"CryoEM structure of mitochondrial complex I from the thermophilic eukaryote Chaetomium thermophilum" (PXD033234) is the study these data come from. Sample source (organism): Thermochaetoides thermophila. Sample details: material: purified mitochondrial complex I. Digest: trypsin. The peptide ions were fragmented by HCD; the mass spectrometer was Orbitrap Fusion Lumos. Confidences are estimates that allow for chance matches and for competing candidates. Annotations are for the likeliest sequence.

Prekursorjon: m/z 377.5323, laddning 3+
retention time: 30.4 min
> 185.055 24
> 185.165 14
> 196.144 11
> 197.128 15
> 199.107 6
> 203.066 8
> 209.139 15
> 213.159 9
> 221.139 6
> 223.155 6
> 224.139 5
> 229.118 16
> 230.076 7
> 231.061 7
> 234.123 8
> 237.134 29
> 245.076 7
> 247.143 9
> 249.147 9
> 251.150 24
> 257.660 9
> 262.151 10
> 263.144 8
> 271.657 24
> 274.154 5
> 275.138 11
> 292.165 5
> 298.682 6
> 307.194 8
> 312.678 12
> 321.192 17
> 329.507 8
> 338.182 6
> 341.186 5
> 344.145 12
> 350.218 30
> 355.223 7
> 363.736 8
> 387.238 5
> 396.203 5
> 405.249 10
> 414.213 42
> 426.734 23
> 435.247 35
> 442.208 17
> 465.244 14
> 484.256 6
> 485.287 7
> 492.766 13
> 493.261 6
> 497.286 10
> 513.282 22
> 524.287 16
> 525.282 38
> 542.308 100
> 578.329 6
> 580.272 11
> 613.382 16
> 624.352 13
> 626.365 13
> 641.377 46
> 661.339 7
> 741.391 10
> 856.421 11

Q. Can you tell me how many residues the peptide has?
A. 9 residues.

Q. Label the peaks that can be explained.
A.
292.165,b2 +KY
405.249,b3 +L
542.308,b4 +H
271.657,b4++
641.377,b5 +V
321.192,b5++
435.247,b7++ +LD
245.076,y2-NH3
274.154,b2-H2O
275.138,b2-NH3
387.238,b3-H2O
525.282,b4-NH3
263.144,b4-NH3++
624.352,b5-NH3
312.678,b5-NH3++
426.734,b7-NH3++
613.382,a5
185.165,internal VL-CO
203.066,internal DD-CO
209.139,internal HV-CO
213.159,internal VL
223.155,internal LH-CO
229.118,internal LD
231.061,internal DD
237.134,internal HV
251.150,internal LH
344.145,internal LDD
350.218,internal LHV
414.213,internal YLH
465.244,internal HVLD
513.282,internal YLHV

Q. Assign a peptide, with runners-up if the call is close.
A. KYLHVLDDQ (very strong)

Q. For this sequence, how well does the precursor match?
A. The calculated value is m/z 377.5329, and the resulting error is -1.5 ppm.

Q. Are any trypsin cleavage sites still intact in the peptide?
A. Yes, 1: after K1.

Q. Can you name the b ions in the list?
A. b2, b3, b4, b5 and b7.

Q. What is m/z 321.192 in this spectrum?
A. Peak m/z 321.192 -> b5++: the first 5 residues (KYLHV), charge 2+.